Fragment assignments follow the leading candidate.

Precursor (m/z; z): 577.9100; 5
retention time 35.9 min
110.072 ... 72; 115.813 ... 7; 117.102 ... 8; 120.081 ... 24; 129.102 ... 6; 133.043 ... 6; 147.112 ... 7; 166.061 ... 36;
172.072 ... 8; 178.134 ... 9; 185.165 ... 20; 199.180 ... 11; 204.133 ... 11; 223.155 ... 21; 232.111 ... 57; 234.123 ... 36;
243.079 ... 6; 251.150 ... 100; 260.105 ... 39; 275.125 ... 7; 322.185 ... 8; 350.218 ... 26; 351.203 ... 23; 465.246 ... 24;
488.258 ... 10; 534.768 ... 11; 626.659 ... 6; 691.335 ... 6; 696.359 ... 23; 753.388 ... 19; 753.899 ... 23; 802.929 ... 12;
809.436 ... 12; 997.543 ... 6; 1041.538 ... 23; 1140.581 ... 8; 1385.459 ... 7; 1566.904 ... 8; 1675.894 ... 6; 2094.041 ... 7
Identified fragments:
ion	m/z
b2	251.150
imm H	110.072
internal VC[Carbamidomethyl]-CO	232.111
internal VC[Carbamidomethyl]	260.105
b3	350.218
b4	465.246
imm F	120.081
y6	696.359
y3	351.203
a2	223.155
b13^2	753.388
y7	809.436
b14^2	802.929
y9^2	534.768
y2	204.133
y4	488.258
internal LAH	322.185
internal GN	172.072
y1	147.112
internal HH	275.125
y1-H2O	129.102
imm C(cam)	133.043
b6	691.335
Best candidate: LHVDPENFRLLGNVLVC[Carbamidomethyl]VLAHHFGK as its M+1 isotope (unlikely); or LHVDPENFRLLGN[Deamidated]VLVC[Carbamidomethyl]VLAHHFGK (unlikely); or LHVDPEN[Deamidated]FRLLGNVLVC[Carbamidomethyl]VLAHHFGK (unlikely)
Species: Homo sapiens
Measured neutral mass: 2884.514 Da (M+1 peak)

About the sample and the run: This sample is of Homo sapiens origin. Recorded for this sample: material: breast tumor biopsy tissue; clinical group: breast adenocarcinoma. Digestion of the proteins employed trypsin. The method of fragmentation was HCD.